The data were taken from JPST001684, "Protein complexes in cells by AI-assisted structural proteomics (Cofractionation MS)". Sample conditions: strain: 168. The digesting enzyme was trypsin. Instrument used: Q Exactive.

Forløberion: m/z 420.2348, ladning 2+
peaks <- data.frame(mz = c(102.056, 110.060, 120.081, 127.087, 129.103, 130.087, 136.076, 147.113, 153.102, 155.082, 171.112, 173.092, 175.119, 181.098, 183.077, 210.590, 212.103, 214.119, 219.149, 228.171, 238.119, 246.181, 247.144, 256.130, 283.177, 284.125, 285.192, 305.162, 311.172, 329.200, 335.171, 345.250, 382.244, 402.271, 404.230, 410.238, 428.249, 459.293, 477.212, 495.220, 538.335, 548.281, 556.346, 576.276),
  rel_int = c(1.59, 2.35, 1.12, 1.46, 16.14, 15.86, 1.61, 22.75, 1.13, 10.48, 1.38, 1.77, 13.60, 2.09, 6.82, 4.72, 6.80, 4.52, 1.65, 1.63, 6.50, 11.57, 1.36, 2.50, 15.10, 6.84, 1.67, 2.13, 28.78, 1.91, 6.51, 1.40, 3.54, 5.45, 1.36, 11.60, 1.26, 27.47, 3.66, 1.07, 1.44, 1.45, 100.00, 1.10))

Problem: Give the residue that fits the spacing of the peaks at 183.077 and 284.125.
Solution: The gap is 101.048, which matches threonine (T), residue mass 101.048.

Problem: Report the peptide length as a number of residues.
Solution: 9 residues long.

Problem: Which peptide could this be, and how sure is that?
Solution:
* [Gln->pyro-Glu]-QATPGGVVK (confident)

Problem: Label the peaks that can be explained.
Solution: 129.103 -> y1-H2O, 130.087 -> y1-NH3, 147.113 -> y1, 155.082 -> a2, 173.092 -> int. AT, 183.077 -> b2, 212.103 -> int. PGG, 214.119 -> int. GGV, 228.171 -> y2-H2O, 246.181 -> y2, 256.130 -> a3, 284.125 -> b3, 311.172 -> int. PGGV, 329.200 -> y7^2+, 345.250 -> y3, 402.271 -> y4, 410.238 -> int. PGGVV, 459.293 -> y5, 477.212 -> b6-H2O, 495.220 -> b6, 556.346 -> y6, 576.276 -> b7-H2O

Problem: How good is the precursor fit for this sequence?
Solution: By calculation the m/z is 420.2347, which means an error of +0.2 ppm.

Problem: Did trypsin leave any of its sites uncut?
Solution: Zero missed sites.